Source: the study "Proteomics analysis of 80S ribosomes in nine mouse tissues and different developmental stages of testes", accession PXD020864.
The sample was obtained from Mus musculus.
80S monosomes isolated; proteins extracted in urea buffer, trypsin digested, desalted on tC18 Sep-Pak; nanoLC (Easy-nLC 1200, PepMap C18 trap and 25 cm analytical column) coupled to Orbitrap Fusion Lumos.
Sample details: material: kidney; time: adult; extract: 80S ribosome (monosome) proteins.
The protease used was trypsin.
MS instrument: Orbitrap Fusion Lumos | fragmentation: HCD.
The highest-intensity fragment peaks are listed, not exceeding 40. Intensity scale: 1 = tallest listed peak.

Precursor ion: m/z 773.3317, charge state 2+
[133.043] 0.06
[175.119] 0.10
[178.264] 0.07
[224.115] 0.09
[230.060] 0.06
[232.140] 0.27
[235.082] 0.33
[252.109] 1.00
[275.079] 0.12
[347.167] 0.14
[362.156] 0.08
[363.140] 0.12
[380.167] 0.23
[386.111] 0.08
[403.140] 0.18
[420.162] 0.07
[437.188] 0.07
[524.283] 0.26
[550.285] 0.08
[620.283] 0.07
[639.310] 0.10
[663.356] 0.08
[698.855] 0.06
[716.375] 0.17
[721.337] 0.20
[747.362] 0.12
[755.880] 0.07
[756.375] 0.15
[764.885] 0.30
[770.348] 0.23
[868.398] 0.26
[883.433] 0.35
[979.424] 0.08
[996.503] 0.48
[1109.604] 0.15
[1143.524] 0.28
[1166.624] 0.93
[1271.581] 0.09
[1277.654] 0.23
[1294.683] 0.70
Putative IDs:
* C[Carbamidomethyl]NQFQFTC[Carbamidomethyl]LN[Deamidated]GR (prob. 0.99)
PTMs: carbamidomethylation on C1, carbamidomethylation on C8 and deamidation on N10
Chemical formula: C64H96N20O21S2
Precursor error: -0.8 ppm
Share of listed intensity explained: 20%
Backbone bonds with an ion: 7 of 11
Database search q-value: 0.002
Precursor neutral mass: 1544.649 Da
Order not shown by the fragments: C1-N2, F4-Q5, F6-T7, C8-L9
Assigned peaks:
[133.043] 0.06 = a1
[175.119] 0.10 = y1
[178.264] 0.07 = unassigned
[224.115] 0.09 = unassigned
[230.060] 0.06 = unassigned
[232.140] 0.27 = y2
[235.082] 0.33 = unassigned
[252.109] 1.00 = unassigned
[275.079] 0.12 = b2
[347.167] 0.14 = y3
[362.156] 0.08 = unassigned
[363.140] 0.12 = unassigned
[380.167] 0.23 = unassigned
[386.111] 0.08 = b3-NH3
[403.140] 0.18 = b3
[420.162] 0.07 = unassigned
[437.188] 0.07 = unassigned
[524.283] 0.26 = unassigned
[550.285] 0.08 = unassigned
[620.283] 0.07 = y5
[639.310] 0.10 = unassigned
[663.356] 0.08 = unassigned
[698.855] 0.06 = unassigned
[716.375] 0.17 = unassigned
[721.337] 0.20 = unassigned
[747.362] 0.12 = unassigned
[755.880] 0.07 = unassigned
[756.375] 0.15 = unassigned
[764.885] 0.30 = unassigned
[770.348] 0.23 = unassigned
[868.398] 0.26 = y7
[883.433] 0.35 = unassigned
[979.424] 0.08 = y8-NH3
[996.503] 0.48 = unassigned
[1109.604] 0.15 = unassigned
[1143.524] 0.28 = y9
[1166.624] 0.93 = unassigned
[1271.581] 0.09 = y10
[1277.654] 0.23 = unassigned
[1294.683] 0.70 = unassigned